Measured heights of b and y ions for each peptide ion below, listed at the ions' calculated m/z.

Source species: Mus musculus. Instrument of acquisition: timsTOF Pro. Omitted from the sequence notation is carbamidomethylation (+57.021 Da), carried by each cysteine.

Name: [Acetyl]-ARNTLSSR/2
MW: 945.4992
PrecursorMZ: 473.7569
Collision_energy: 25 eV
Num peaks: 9
349.183 33 y3+
384.199 58 b3+
462.267 62 y4+
485.247 83 b4+
563.315 100 y5+
598.331 75 b5+
677.358 94 y6+
685.363 38 b6+
772.395 53 b7+

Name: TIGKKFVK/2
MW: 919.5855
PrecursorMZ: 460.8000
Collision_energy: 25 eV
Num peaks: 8
393.250 9 y3+
521.345 19 y4+
528.350 9 b5+
649.440 15 y5+
675.419 25 b6+
706.461 100 y6+
774.487 25 b7+
819.545 13 y7+

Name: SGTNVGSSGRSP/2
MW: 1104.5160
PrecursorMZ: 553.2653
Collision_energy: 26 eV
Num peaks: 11
360.151 9 b4+
416.225 32 y4+
459.220 52 b5+
503.257 28 y5+
590.289 32 y6+
647.311 100 y7+
690.305 17 b8+
746.379 44 y8+
860.422 60 y9+
903.428 46 b10+
961.470 33 y10+

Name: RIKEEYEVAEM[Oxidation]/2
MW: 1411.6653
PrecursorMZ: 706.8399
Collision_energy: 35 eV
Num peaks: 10
295.096 100 y2+
366.133 83 y3+
465.201 84 y4+
527.330 92 b4+
594.244 48 y5+
656.373 100 b5+
819.436 77 b6+
948.479 83 b7+
1015.392 56 y8+
1047.547 66 b8+